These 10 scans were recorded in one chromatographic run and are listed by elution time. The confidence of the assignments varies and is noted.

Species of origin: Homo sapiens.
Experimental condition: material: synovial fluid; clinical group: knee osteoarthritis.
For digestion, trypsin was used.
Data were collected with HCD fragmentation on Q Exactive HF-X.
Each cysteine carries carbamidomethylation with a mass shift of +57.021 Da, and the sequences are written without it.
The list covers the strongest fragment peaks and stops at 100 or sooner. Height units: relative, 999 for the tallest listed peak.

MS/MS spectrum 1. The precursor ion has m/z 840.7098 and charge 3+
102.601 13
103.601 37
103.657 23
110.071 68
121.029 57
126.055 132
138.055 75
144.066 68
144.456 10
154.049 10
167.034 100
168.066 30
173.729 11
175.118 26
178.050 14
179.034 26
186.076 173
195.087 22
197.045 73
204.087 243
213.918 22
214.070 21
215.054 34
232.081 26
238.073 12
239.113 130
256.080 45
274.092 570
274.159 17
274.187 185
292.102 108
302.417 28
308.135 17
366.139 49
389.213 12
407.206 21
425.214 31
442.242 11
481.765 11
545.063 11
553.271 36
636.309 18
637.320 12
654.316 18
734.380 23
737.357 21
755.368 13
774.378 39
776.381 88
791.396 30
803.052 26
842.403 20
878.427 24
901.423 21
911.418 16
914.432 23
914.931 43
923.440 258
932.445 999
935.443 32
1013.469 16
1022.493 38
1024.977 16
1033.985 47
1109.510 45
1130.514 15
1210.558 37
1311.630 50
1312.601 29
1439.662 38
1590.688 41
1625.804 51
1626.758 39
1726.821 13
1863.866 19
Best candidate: HTSVQTTSSGSGPFTDVR with O-linked sugar of composition HexNAc1Hex1NeuAc1 (+656.228 Da) (unlocalised) [strong, 90%]
Precursor neutral mass: 2519.108 Da
Ion assignments: 932.445 (Y0^2), 274.092 (NeuAc-H2O oxonium), 204.087 (HexNAc oxonium), 274.187 (y(2)), 186.076 (HexNAc-H2O oxonium), 239.113 (b(2)), 292.102 (NeuAc oxonium), 138.055 (HexNAc fragment oxonium), 110.071 (imm H), 144.066 (HexNAc fragment oxonium), 1625.804 (y(16)), 1311.630 (y(13)), 366.139 (HexHexNAc oxonium), 1033.985 (Y1^2), 1109.510 (y(11)), 1590.688 (b(16)), 774.378 (y(7)-17), 1022.493 (y(10)), 1439.662 (y(14)), 1210.558 (y(12)), 553.271 (b(5)), 935.443 (y(9)), 425.214 (b(4)), 791.396 (y(7)), 168.066 (HexNAc-2H2O oxonium), 175.118 (y(1)), 878.427 (y(8)), 734.380 (y(6)), 407.206 (b(4)-18), 737.357 (b(7)-18), 842.403 (b(8)), 1863.866 (Y0), 654.316 (b(6)), 636.309 (b(6)-18), 308.135 (b(3)-18), 911.418 (b(9)-18), 1130.514 (b(12)), 1726.821 (y(17)), 755.368 (b(7)), 389.213 (y(3)), 637.320 (y(5))

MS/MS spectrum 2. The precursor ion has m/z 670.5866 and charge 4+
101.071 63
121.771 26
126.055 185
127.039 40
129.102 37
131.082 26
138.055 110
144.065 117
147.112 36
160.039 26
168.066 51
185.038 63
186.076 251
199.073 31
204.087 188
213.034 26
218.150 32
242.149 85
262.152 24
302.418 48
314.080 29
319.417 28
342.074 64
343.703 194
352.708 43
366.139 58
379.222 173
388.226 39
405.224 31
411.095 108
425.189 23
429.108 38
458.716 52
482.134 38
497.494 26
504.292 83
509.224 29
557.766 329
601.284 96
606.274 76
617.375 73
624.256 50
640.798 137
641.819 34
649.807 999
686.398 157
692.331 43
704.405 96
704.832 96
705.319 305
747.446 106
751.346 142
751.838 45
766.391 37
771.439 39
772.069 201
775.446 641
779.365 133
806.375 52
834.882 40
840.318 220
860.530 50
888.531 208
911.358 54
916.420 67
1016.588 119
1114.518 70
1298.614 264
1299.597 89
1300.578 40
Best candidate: RTFVLSALQPSPTHSSSNTQR, carrying O-linked sugar of composition HexNAc1Hex1 (+365.132 Da) at an undetermined site [strong, 90%]
Precursor neutral mass: 2678.317 Da
Ion assignments: 649.807 (y(12)^2), 775.446 (b(7)), 557.766 (y(10)^2), 705.319 (y(13)-17^2), 1298.614 (y(12)), 186.076 (HexNAc-H2O oxonium), 888.531 (b(8)), 772.069 (Y0^3), 343.703 (b(6)-18^2), 204.087 (HexNAc oxonium), 379.222 (b(7)-18^2), 686.398 (b(6)-18), 640.798 (y(12)-18^2), 779.365 (y(7)), 1016.588 (b(9)), 144.065 (HexNAc fragment oxonium), 138.055 (HexNAc fragment oxonium), 747.446 (a(7)), 704.832 (y(13)-18^2), 601.284 (y(11)^2), 704.405 (b(6)), 242.149 (int. LQ), 504.292 (b(4)), 617.375 (b(5)), 1114.518 (y(10)), 916.420 (y(8)), 101.071 (imm Q), 366.139 (HexHexNAc oxonium), 458.716 (y(8)^2), 168.066 (HexNAc-2H2O oxonium), 860.530 (a(8)), 692.331 (y(6)), 352.708 (b(6)^2), 388.226 (b(7)^2), 405.224 (b(3))

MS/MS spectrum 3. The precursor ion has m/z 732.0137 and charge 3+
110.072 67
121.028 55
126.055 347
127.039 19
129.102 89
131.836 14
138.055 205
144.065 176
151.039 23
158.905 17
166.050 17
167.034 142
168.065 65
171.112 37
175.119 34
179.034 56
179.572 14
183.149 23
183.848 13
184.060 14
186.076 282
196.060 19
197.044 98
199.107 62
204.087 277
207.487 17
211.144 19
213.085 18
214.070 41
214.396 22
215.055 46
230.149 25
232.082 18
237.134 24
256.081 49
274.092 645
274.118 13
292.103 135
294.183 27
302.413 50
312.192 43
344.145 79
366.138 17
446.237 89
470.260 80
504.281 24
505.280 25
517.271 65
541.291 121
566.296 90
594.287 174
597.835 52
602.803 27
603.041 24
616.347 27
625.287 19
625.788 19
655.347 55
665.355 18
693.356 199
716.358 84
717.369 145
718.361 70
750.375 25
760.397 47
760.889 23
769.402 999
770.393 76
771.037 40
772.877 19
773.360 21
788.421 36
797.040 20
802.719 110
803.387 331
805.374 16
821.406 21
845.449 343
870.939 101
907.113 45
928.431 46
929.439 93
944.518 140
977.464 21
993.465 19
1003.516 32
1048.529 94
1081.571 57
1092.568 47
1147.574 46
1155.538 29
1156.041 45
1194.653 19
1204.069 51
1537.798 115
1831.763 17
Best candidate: VEDLHVGATVAPSSR with O-linked sugar of composition HexNAc1Hex1NeuAc1 (+656.228 Da) (unlocalised) [strong, 90%]
Precursor neutral mass: 2193.019 Da
Ion assignments: 769.402 (Y0^2), 274.092 (NeuAc-H2O oxonium), 845.449 (y(9)), 186.076 (HexNAc-H2O oxonium), 204.087 (HexNAc oxonium), 138.055 (HexNAc fragment oxonium), 693.356 (b(6)), 144.065 (HexNAc fragment oxonium), 594.287 (b(5)), 944.518 (y(10)), 292.103 (NeuAc oxonium), 541.291 (y(11)^2), 1537.798 (Y0), 870.939 (Y1^2), 566.296 (a(5)), 446.237 (y(4)), 344.145 (b(3)), 110.072 (imm H), 168.065 (HexNAc-2H2O oxonium), 517.271 (y(5)), 1081.571 (y(11)), 655.347 (y(13)^2), 597.835 (y(12)^2), 1092.568 (b(11)), 171.112 (int. VA), 788.421 (y(8)), 175.119 (y(1)), 1003.516 (b(10)-18), 616.347 (y(6)), 750.375 (b(7)), 237.134 (int. HV), 821.406 (b(8)), 1194.653 (y(12)), 366.138 (HexHexNAc oxonium)

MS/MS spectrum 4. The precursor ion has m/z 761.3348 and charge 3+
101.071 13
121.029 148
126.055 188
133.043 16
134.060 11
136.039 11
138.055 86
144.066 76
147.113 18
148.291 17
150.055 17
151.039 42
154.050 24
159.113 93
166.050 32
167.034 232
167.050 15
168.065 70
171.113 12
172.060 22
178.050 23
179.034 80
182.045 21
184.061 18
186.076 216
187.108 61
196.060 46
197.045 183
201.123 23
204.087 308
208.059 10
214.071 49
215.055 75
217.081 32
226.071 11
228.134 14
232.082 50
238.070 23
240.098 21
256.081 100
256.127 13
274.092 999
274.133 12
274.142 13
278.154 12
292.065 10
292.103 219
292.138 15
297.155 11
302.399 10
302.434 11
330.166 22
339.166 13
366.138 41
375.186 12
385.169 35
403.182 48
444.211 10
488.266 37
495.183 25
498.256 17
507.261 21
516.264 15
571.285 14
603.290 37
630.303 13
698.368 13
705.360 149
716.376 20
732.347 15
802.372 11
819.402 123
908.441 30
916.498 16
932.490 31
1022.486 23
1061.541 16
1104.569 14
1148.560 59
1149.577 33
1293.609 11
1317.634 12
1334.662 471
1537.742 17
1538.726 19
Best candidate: SVSEINPTTQMK plus O-linked sugar of composition HexNAc1Hex1NeuAc2 (+947.323 Da), site not determined [strong, 90%]
Precursor neutral mass: 2280.983 Da
Ion assignments: 274.092 (NeuAc-H2O oxonium), 1334.662 (Y0), 204.087 (HexNAc oxonium), 292.103 (NeuAc oxonium), 186.076 (HexNAc-H2O oxonium), 705.360 (y(6)), 819.402 (y(7)), 159.113 (a(2)), 138.055 (HexNAc fragment oxonium), 144.066 (HexNAc fragment oxonium), 168.065 (HexNAc-2H2O oxonium), 187.108 (b(2)), 1148.560 (y(10)), 403.182 (b(4)), 366.138 (HexHexNAc oxonium), 385.169 (b(4)-18), 217.081 (int. SE), 932.490 (y(8)), 330.166 (int. SEI), 507.261 (y(4)), 147.113 (y(1)), 1537.742 (Y1), 498.256 (b(5)-18), 1061.541 (y(9)), 516.264 (b(5)), 228.134 (int. IN), 101.071 (imm Q), 274.142 (b(3)), 256.127 (b(3)-18), 630.303 (b(6)), 278.154 (y(2)), 375.186 (a(4)), 802.372 (y(7)-17), 444.211 (int. SEIN)

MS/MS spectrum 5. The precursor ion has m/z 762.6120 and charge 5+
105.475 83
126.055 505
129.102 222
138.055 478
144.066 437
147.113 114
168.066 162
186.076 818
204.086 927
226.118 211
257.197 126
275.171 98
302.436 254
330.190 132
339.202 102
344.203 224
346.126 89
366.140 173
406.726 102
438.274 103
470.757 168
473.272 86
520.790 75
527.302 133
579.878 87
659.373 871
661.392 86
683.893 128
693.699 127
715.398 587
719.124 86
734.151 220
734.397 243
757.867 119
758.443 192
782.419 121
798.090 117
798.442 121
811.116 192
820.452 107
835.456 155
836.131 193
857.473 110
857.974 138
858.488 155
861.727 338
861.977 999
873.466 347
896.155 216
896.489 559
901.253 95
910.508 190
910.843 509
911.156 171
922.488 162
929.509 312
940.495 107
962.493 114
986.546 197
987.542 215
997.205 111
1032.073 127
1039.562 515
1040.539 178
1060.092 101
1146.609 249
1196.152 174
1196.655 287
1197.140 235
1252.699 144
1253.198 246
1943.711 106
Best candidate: KKTDELPQLVTLPHPNLHGPEILDVPSTVQK, carrying O-linked sugar of composition HexNAc1Hex1 (+365.132 Da) at an undetermined site [strong, 90%]
Precursor neutral mass: 3808.024 Da
Ion assignments: 861.977 (Y0^4+i), 204.086 (HexNAc oxonium), 659.373 (y(6)), 186.076 (HexNAc-H2O oxonium), 715.398 (b(6)), 896.489 (b(24)^3+i), 1039.562 (y(19)^2), 910.843 (y(25)^3+i), 138.055 (HexNAc fragment oxonium), 144.066 (HexNAc fragment oxonium), 873.466 (y(8)), 861.727 (Y0^4), 1196.655 (y(22)^2+i), 1146.609 (y(21)^2), 1253.198 (y(23)^2+i), 129.102 (b(2)^2), 896.155 (b(24)^3), 987.542 (y(9)+i), 226.118 (int. PQ), 986.546 (y(9)), 758.443 (y(7)), 910.508 (y(25)^3), 1196.152 (y(22)^2), 366.140 (HexHexNAc oxonium), 470.757 (b(8)^2), 168.066 (HexNAc-2H2O oxonium), 922.488 (y(17)^2), 835.456 (y(23)^3), 1252.699 (y(23)^2), 527.302 (b(9)^2), 330.190 (y(6)^2), 683.893 (b(12)^2), 257.197 (b(2)), 782.419 (b(21)^3), 147.113 (y(1)), 940.495 (b(8)), 438.274 (int. PQLV), 406.726 (b(7)^2), 339.202 (int. LPQ), 1060.092 (b(19)^2), 275.171 (y(2)), 346.126 (int. TDE), 473.272 (b(4))

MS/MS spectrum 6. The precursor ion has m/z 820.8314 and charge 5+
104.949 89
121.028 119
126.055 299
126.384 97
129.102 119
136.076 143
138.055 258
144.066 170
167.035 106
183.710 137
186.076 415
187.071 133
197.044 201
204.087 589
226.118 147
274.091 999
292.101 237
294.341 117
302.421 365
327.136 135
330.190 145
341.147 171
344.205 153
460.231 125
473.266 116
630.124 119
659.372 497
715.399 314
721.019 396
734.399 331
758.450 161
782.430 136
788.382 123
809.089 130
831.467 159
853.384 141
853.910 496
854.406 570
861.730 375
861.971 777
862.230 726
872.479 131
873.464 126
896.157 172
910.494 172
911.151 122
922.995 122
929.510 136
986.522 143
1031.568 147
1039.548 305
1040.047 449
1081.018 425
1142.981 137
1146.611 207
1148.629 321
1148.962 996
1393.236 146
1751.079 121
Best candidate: unidentified
Precursor neutral mass: 4099.121 Da

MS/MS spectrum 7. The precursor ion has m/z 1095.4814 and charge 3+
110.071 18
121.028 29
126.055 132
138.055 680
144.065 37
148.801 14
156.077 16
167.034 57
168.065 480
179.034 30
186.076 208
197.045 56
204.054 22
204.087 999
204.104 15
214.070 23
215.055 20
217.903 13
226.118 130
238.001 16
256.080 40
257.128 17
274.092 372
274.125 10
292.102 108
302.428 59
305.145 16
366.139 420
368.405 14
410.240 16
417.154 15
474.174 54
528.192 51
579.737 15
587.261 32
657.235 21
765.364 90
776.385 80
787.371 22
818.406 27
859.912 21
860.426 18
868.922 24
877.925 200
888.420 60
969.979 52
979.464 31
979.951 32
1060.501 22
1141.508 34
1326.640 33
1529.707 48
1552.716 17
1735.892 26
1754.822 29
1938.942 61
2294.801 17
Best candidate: ALPQPQN[Glycan:HexNAc3Hex4NeuAc1]VTSLLGCTH [strong, 90%]
PTMs: an N-glycan of composition HexNAc3Hex4NeuAc1 on N7; Matched intensity: 77%; Bonds covered: 9 of 15; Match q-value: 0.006; Source protein: Hemopexin (HPX, P02790); Precursor neutral mass: 3283.422 Da; Residues whose order the peaks leave open: A1-L2, P3-Q4, P5-V8, S10-L11
Ion assignments: 204.087 (HexNAc oxonium), 138.055 (HexNAc fragment oxonium), 168.065 (HexNAc-2H2O oxonium), 366.139 (HexHexNAc oxonium), 274.092 (NeuAc-H2O oxonium), 186.076 (HexNAc-H2O oxonium), 226.118 (int. PQ), 292.102 (NeuAc oxonium), 776.385 (y(14)^2), 1938.942 (Y1), 888.420 (y(8)), 474.174 (y(4)), 969.979 (Y1^2), 528.192 (Hex2HexNAc oxonium), 144.065 (HexNAc fragment oxonium), 1326.640 (y(12)), 587.261 (y(5)), 1735.892 (Y0), 787.371 (y(7)), 657.235 (HexHexNAcNeuAc oxonium), 110.071 (imm H), 257.128 (y(2)), 156.077 (y(1)), 410.240 (b(4)), 417.154 (y(3))

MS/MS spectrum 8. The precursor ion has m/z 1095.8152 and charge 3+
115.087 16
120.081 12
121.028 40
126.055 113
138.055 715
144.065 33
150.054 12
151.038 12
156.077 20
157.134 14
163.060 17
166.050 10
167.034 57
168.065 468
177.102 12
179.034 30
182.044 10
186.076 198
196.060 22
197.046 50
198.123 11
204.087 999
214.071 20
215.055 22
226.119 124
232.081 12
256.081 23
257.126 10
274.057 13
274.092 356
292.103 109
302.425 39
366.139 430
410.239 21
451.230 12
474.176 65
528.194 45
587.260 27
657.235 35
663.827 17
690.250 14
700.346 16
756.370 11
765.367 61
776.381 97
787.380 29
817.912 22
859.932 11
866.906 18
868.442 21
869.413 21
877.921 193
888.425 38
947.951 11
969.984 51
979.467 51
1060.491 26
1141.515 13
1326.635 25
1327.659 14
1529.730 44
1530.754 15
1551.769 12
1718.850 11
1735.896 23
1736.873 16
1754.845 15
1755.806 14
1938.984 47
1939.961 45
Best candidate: ALPQPQN[Glycan:HexNAc3Hex4NeuAc1]VTSLLGCTH via the M+1 peak [strong, 90%]
PTMs: an N-glycan of composition HexNAc3Hex4NeuAc1 on N7; Matched intensity: 77%; Bonds covered: 9 of 15; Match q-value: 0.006; Source protein: Hemopexin (HPX, P02790); Precursor neutral mass: 3284.424 Da (M+1 peak); Residues whose order the peaks leave open: A1-L2, P3-Q4, P5-V8, G13-C14
Ion assignments: 204.087 (HexNAc oxonium), 138.055 (HexNAc fragment oxonium), 168.065 (HexNAc-2H2O oxonium), 366.139 (HexHexNAc oxonium), 274.092 (NeuAc-H2O oxonium), 186.076 (HexNAc-H2O oxonium), 226.119 (int. PQ), 292.103 (NeuAc oxonium), 776.381 (y(14)^2), 474.176 (y(4)), 969.984 (Y1^2), 528.194 (Hex2HexNAc oxonium), 888.425 (y(8)), 657.235 (HexHexNAcNeuAc oxonium), 144.065 (HexNAc fragment oxonium), 787.380 (y(7)), 587.260 (y(5)), 1326.635 (y(12)), 1735.896 (Y0), 868.442 (Y0^2), 410.239 (b(4)), 156.077 (y(1)), 663.827 (y(12)^2), 700.346 (y(6)), 157.134 (a(2)), 1551.769 (y(14)), 451.230 (int. PQPQ), 198.123 (int. PQ-28), 257.126 (y(2))

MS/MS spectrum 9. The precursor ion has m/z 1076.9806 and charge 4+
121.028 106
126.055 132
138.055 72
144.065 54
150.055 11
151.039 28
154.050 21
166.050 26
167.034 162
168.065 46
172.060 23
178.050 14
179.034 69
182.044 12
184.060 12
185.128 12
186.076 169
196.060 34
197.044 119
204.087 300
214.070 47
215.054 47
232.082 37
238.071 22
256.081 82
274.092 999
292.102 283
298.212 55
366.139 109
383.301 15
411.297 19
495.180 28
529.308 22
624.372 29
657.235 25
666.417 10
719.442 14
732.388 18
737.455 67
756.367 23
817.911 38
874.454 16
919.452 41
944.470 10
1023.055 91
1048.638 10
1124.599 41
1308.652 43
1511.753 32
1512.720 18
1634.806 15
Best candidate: unidentified
Precursor neutral mass: 4303.893 Da

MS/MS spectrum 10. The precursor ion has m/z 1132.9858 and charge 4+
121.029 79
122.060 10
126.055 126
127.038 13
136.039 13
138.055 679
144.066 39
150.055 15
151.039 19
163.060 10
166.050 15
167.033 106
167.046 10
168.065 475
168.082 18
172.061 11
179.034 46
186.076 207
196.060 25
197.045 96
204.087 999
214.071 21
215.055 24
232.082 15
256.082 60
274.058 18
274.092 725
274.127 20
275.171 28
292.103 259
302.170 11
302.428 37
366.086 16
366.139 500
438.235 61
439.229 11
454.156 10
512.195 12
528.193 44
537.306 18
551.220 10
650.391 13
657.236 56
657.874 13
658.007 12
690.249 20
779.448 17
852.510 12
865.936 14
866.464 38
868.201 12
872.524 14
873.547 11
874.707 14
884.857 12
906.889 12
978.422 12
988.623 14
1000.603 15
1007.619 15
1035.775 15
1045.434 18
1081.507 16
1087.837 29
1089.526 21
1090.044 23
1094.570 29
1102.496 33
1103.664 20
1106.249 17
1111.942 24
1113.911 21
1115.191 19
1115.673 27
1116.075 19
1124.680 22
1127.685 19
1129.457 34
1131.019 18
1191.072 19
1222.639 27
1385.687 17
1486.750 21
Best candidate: SLTFN[Glycan:HexNAc4Hex5Fuc1NeuAc2]ETYQDISELVYGAK [strong, 90%]
PTMs: an N-glycan of composition HexNAc4Hex5Fuc1NeuAc2 on N5; Matched intensity: 75%; Bonds covered: 10 of 18; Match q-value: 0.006; Source protein: Antithrombin-III (SERPINC1, P01008); Precursor neutral mass: 4527.914 Da; Residues whose order the peaks leave open: S1-T3, F4-E6, D10-I11, S12-E13, G17-K19
Ion assignments: 204.087 (HexNAc oxonium), 274.092 (NeuAc-H2O oxonium), 138.055 (HexNAc fragment oxonium), 366.139 (HexHexNAc oxonium), 168.065 (HexNAc-2H2O oxonium), 292.103 (NeuAc oxonium), 186.076 (HexNAc-H2O oxonium), 438.235 (y(4)), 657.236 (HexHexNAcNeuAc oxonium), 528.193 (Hex2HexNAc oxonium), 144.066 (HexNAc fragment oxonium), 866.464 (y(8)), 1094.570 (y(10)), 275.171 (y(3)), 1222.639 (y(11)), 1486.750 (y(13)), 1089.526 (Y0^2), 1191.072 (Y1^2), 537.306 (y(5)), 1385.687 (y(12)), 650.391 (y(6)), 512.195 (HexHexNAcFuc oxonium), 302.170 (b(3))